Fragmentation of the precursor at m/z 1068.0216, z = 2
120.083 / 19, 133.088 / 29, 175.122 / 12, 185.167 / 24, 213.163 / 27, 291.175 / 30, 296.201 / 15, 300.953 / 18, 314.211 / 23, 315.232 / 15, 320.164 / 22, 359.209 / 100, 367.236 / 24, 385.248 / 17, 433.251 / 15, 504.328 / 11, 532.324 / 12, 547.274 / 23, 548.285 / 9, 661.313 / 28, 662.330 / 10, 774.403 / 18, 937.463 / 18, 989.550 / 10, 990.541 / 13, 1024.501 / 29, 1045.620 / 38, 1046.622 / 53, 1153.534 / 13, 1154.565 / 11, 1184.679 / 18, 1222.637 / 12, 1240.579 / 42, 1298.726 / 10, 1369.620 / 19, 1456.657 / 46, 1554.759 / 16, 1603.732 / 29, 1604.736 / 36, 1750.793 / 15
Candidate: LVTAFFSESESYLNGMPSR (confidence 0.99)
Modifications: none
Theoretical neutral mass: 2134.0041 Da
Precursor error: +11.5 ppm
Explained intensity: 67%
Cleavages seen: 15 of 18
Source protein: Single-stranded-DNA-specific exonuclease RecJ (recJ, A0AAW8R8G5)
Protein positions: 653-671
Stretches of unproven order: L1-V2, G15-M16, P17-S18
Peak labels: immonium F 120.08 | y1 175.12 | a2 185.17 | b2 213.16 | b3-H2O 296.20 | b3 314.21 | internal-TAF 320.16 | y3 359.21 | b4-H2O 367.24 | b4 385.25 | a5 504.33 | b5 532.32 | y5 547.27 | y6 661.31 | y7 774.40 | y8 937.46 | y9 1024.50 | y10 1153.53 | y11 1240.58 | y12 1369.62 | y13 1456.66 | y14 1603.73 | y14 iso1 1604.74 | y15 1750.79

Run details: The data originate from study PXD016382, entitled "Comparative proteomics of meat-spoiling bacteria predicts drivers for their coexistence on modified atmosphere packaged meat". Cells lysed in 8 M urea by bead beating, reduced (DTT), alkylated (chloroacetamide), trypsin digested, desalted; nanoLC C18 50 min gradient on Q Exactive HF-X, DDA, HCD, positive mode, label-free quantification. Proteins were subjected to digestion with trypsin. Data were collected with HCD fragmentation on Q Exactive HF-X.